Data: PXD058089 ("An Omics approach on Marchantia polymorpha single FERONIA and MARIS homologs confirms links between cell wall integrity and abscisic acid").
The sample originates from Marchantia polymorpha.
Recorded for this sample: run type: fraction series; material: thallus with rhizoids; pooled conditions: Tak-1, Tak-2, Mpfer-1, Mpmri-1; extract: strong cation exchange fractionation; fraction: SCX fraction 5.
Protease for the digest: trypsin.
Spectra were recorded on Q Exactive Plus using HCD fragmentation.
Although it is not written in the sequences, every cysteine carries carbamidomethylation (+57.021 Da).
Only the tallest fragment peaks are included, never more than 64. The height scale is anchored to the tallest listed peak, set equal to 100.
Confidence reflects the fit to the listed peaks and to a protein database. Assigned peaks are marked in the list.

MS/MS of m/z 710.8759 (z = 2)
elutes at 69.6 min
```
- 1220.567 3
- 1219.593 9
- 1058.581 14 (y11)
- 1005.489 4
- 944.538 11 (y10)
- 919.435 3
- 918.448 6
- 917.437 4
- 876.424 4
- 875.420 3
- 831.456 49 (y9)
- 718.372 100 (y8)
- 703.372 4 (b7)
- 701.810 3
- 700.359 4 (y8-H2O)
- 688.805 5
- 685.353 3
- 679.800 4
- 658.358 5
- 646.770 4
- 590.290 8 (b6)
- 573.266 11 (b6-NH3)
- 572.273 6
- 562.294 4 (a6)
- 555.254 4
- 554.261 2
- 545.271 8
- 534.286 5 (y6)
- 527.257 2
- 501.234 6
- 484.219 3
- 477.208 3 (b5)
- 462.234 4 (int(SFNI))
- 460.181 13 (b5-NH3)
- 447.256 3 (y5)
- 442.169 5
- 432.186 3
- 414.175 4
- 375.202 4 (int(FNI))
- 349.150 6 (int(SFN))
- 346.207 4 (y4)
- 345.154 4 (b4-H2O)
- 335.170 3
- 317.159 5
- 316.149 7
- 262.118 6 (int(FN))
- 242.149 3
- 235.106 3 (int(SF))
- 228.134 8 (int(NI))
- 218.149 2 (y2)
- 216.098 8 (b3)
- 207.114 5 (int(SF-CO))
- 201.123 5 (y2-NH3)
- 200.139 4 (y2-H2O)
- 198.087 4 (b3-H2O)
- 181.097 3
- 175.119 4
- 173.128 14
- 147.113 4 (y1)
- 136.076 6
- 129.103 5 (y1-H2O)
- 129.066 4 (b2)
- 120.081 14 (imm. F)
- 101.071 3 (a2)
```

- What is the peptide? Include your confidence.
  GASFNIIPSSTGAAK (prob. 99%)

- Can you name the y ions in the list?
  y1, y2, y4, y5, y6, y8, y9, y10 and y11.